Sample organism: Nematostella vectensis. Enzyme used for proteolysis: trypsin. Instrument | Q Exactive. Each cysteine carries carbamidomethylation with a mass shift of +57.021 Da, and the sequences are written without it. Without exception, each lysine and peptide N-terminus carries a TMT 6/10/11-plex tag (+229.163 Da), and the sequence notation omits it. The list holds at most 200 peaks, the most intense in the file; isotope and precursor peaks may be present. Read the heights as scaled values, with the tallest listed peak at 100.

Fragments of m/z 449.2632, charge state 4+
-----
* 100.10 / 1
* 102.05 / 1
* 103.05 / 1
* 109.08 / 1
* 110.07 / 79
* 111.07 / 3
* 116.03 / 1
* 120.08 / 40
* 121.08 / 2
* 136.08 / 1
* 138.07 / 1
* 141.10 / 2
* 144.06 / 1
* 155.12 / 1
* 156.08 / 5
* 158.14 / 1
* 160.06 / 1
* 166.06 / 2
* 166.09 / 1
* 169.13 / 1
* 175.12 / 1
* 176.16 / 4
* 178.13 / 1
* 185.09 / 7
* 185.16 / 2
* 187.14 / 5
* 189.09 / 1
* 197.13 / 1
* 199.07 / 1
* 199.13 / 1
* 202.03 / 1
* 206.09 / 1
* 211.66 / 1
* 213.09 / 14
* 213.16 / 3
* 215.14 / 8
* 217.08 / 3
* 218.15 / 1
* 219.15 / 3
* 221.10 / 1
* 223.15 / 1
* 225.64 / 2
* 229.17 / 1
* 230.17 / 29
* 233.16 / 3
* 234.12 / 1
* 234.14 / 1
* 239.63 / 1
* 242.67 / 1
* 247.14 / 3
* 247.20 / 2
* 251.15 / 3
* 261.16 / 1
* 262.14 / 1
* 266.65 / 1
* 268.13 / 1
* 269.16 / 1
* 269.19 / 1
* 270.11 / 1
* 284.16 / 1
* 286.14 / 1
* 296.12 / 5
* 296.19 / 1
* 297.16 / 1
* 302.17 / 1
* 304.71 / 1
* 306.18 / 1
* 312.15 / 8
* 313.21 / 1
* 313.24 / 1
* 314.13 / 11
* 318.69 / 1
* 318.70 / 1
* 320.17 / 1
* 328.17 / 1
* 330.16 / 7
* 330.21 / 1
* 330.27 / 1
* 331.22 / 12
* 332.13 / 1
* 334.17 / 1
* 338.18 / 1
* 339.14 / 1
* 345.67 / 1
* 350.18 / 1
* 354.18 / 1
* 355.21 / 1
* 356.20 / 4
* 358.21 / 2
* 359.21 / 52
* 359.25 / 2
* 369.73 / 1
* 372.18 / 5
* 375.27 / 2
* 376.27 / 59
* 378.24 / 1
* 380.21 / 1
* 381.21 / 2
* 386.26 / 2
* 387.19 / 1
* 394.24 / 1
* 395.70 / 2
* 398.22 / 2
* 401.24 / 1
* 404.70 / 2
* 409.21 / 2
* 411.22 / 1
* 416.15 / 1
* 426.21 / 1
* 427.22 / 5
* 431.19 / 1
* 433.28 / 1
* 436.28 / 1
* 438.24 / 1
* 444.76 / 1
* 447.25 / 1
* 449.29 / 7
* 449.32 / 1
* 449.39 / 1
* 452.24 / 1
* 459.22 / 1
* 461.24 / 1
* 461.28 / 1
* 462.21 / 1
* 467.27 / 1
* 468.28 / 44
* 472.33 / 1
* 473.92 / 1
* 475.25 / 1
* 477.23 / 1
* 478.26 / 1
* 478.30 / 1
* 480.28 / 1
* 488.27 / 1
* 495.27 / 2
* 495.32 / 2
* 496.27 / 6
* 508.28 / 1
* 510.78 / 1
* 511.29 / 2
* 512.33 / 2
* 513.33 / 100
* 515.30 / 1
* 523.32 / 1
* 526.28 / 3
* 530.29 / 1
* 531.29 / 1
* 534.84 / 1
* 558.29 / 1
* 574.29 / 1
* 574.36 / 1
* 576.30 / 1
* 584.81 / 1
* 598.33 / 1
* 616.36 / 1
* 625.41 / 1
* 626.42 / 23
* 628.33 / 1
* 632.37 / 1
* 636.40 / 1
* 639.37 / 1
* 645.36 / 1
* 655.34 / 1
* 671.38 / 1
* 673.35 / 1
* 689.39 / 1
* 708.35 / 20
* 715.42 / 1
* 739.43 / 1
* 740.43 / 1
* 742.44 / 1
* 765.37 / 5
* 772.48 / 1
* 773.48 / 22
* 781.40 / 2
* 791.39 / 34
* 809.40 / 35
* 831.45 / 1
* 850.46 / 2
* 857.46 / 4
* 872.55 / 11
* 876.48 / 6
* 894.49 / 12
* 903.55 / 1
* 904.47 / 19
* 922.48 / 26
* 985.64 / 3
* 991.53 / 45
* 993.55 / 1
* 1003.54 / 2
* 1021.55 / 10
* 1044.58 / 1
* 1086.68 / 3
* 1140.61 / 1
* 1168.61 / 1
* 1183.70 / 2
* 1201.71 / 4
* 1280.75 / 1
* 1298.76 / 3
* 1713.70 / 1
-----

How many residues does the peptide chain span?
A total of 11 residues.

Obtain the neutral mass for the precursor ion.
1793.024 Da; that is (m/z − 1.00728) times 4.

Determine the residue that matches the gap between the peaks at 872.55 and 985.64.
The distance between the peaks is 113.09, which fits the residue mass of leucine or isoleucine (L/I), 113.08.

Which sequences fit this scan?
EHPDTLVFLHK
Match confidence: 99%

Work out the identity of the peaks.
513.33 = y2 | 110.07 = imm(H) | 376.27 = y1 | 359.21 = b1 | 468.28 = a2 | 120.08 = imm(F) | 809.40 = b5 | 791.39 = b5-H2O | 230.17 = intact tag | 922.48 = b6 | 626.42 = y3 | 773.48 = y4 | 708.35 = b4 | 904.47 = b6-H2O | 213.09 = internal PD | 331.22 = a1 | 894.49 = a6 | 314.13 = internal PDT | 872.55 = y5 | 1021.55 = b7 | 312.15 = internal DTL-H2O | 215.14 = internal TL | 185.09 = internal PD-CO | 330.16 = internal DTL | 496.27 = b2 | 296.12 = internal PDT-H2O | 187.14 = internal TL-CO | 427.22 = internal PDTL | 1201.71 = y8 | 219.15 = internal VF-CO | 217.08 = internal DT | 247.14 = internal VF | 1086.68 = y7 | 1298.76 = y9 | 111.07 = imm(H) iso1 | 233.16 = internal FL-CO | 213.16 = internal LV | 526.28 = internal PDTLV | 251.15 = internal LH | 985.64 = y6 | 495.32 = y2-H2O | 185.16 = internal LV-CO | 781.40 = a5 | 1003.54 = b7-H2O | 121.08 = imm(F) iso1 | 359.25 = y1-NH3 | 1183.70 = y8-H2O | 398.22 = internal FLH | 223.15 = internal LH-CO | 1280.75 = y9-H2O | 673.35 = internal PDTLVF | 189.09 = internal DT-CO | 199.07 = internal DT-H2O | 461.28 = internal TLVF | 401.24 = y8^3 | 197.13 = internal TL-H2O | 345.67 = b4-H2O^2 | 1168.61 = b8 | 993.55 = a7 | 261.16 = internal FL | 584.81 = b8^2 | 239.63 = b2-H2O^2 | 102.05 = imm(E) | 1140.61 = a8 | 534.84 = y7-H2O^2 | 297.16 = b3^2 | 478.26 = b2-H2O | 444.76 = precursor-H2O^4

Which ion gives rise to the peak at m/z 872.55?
You are looking at y5 at m/z 872.55, which corresponds to the last 5 residues (VFLHK), charge 1+.

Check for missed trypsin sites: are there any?
None present.

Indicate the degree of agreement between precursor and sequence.
Expected m/z 449.2633; deviation -0.3 ppm.